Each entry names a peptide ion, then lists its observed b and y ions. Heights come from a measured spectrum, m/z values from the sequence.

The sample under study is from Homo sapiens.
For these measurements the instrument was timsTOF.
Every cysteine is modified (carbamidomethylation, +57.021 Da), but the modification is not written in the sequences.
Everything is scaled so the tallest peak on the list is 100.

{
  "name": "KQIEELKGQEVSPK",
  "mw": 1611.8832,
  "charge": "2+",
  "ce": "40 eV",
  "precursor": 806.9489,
  "mz_values": [244.166, 331.198, 430.266, 628.330, 741.414, 744.389, 869.509, 872.484, 985.568, 1114.610, 1183.632, 1369.732],
  "intensity_values": [80, 100, 60, 53, 42, 37, 17, 16, 32, 7, 49, 17],
  "ann": ["y2+", "y3+", "y4+", "b5+", "b6+", "y7+", "b7+", "y8+", "y9+", "y10+", "b10+", "b12+"]
}

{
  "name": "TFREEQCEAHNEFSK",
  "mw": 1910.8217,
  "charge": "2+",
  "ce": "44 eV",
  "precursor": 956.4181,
  "mz_values": [405.224, 510.256, 761.358, 791.368, 832.395],
  "intensity_values": [100, 55, 13, 62, 75],
  "ann": ["b3+", "y4+", "y6+", "b6+", "y7+"]
}

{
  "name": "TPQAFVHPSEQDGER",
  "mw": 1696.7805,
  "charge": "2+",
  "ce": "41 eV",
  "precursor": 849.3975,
  "mz_values": [327.166, 361.183, 398.203, 476.210, 545.272, 604.269, 644.340, 733.311, 781.399, 820.343, 878.452, 917.396, 1054.455, 1153.523, 1222.585, 1300.592, 1337.612, 1371.629, 1499.687],
  "intensity_values": [30, 39, 45, 29, 43, 25, 25, 33, 34, 27, 11, 100, 16, 31, 10, 26, 13, 25, 24],
  "ann": ["b3+", "y3+", "b4+", "y4+", "b5+", "y5+", "b6+", "y6+", "b7+", "y7+", "b8+", "y8+", "y9+", "y10+", "b11+", "y11+", "b12+", "y12+", "y13+"]
}

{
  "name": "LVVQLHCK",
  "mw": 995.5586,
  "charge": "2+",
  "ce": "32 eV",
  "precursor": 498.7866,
  "mz_values": [307.143, 312.228, 444.202, 557.286, 685.345, 784.413, 883.482],
  "intensity_values": [66, 35, 100, 52, 26, 63, 65],
  "ann": ["y2+", "b3+", "y3+", "y4+", "y5+", "y6+", "y7+"]
}

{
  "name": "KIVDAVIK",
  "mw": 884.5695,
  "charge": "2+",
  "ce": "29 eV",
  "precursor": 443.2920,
  "mz_values": [260.197, 359.265, 430.302, 527.319, 545.329, 626.387, 644.398, 739.471, 757.482],
  "intensity_values": [52, 52, 55, 100, 62, 47, 55, 18, 55],
  "ann": ["y2+", "y3+", "y4+", "b5+", "y5+", "b6+", "y6+", "b7+", "y7+"]
}

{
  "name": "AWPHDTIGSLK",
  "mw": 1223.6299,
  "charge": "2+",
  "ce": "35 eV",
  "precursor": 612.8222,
  "mz_values": [258.124, 260.197, 404.250, 607.262, 618.382, 733.409, 821.394, 870.468, 965.448, 967.521],
  "intensity_values": [100, 52, 43, 70, 69, 77, 54, 54, 28, 22],
  "ann": ["b2+", "y2+", "y4+", "b5+", "y6+", "y7+", "b7+", "y8+", "b9+", "y9+"]
}

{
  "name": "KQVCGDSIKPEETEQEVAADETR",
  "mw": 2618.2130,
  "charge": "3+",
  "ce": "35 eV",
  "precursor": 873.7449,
  "mz_values": [276.167, 591.273, 662.310, 688.308, 689.310, 761.379, 802.358, 865.407, 866.405, 890.421, 929.928, 979.462, 1016.519, 1018.480, 1132.503, 1147.523, 1246.066],
  "intensity_values": [69, 56, 63, 29, 40, 10, 100, 63, 78, 81, 72, 38, 44, 70, 71, 33, 45],
  "ann": ["y2+", "y5+", "y6+", "b6+", "y12++", "y7+", "y14++", "b15++", "y15++", "y8+", "b16++", "b17++", "b9+", "y9+", "y20++", "y10+", "y22++"]
}

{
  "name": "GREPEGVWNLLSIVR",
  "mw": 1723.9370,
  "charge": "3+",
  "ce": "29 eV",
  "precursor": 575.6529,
  "mz_values": [274.187, 363.182, 456.222, 474.303, 569.268, 569.786, 587.388, 626.289, 700.472, 725.358, 726.386, 814.515, 911.437, 1000.594, 1025.480],
  "intensity_values": [72, 100, 57, 49, 26, 89, 33, 52, 71, 37, 40, 61, 60, 65, 28],
  "ann": ["y2+", "b7++", "b8++", "y4+", "b5+", "b10++", "y5+", "b6+", "y6+", "b7+", "b13++", "y7+", "b8+", "y8+", "b9+"]
}